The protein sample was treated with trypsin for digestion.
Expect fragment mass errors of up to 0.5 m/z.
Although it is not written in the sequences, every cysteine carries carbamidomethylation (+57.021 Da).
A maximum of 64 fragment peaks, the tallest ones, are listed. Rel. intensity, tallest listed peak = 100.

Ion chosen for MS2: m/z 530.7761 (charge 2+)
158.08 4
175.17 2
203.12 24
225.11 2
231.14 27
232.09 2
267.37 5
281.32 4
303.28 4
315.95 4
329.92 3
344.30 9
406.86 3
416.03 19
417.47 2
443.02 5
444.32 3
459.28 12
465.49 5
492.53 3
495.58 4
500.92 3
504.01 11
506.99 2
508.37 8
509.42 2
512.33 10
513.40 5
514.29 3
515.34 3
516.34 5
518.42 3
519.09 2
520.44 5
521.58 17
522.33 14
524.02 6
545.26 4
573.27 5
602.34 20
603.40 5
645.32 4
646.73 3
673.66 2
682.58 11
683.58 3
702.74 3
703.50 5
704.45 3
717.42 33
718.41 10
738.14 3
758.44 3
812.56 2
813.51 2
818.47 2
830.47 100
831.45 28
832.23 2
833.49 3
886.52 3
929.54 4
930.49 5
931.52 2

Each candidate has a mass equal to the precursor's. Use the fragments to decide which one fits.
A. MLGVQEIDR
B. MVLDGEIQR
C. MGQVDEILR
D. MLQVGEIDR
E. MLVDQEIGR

Select B (MVLDGEIQR).

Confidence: firm, 99%
Explained peaks: [(175.17, "y1 +R"), (303.28, "y2 +Q"), (545.26, "y4 +EI"), (602.34, "y5 +G"), (717.42, "y6 +D"), (830.47, "y7 +L"), (416.03, "y7 2+"), (929.54, "y8 +V"), (231.14, "b2 +MV"), (344.30, "b3 +L"), (459.28, "b4 +D"), (516.34, "b5 +G"), (645.32, "b6 +E"), (758.44, "b7 +I"), (886.52, "b8 +Q"), (158.08, "y1-NH3"), (812.56, "y7-H2O"), (813.51, "y7-NH3"), (203.12, "a2"), (521.58, "precursor-H2O 2+"), (603.40, "y5 isotope"), (718.41, "y6 isotope"), (831.45, "y7 isotope")]